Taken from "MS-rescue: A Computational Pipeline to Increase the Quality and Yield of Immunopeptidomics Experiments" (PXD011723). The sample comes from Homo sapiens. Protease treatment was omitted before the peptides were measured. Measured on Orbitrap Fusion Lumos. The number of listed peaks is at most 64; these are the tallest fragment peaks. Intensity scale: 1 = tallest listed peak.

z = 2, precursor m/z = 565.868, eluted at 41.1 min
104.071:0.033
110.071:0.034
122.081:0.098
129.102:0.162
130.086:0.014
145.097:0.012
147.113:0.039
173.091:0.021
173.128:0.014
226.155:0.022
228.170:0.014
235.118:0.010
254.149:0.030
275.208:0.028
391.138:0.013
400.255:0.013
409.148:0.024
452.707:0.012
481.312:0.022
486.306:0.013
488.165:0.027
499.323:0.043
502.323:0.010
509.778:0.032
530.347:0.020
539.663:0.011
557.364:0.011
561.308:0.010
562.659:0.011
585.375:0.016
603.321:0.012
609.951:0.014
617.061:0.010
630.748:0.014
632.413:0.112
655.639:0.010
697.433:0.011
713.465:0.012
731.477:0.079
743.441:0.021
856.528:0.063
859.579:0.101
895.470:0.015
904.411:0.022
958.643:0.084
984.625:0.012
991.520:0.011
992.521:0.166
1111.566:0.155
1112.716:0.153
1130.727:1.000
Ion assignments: 147.113 y1 +K, 275.208 y2 +K, 632.413 y5 +PFL, 731.477 y6 +V, 859.579 y7 +K, 958.643 y8 +V, 530.347 y9++ +T, 173.091 b2 +AT, 400.255 b4 +VK, 499.323 b5 +V, 743.441 b7 +PF, 856.528 b8 +L, 984.625 b9 +K, 129.102 y1-H2O, 130.086 y1-NH3, 254.149 b3-H2O, 481.312 b5-H2O, 145.097 a2, 1130.727 p, 486.306 int(PFLK)
Best hit: ATVKVPFLKK 99%
Mods: none; Taxon: Homo sapiens; Neutral mass: 1129.721 Da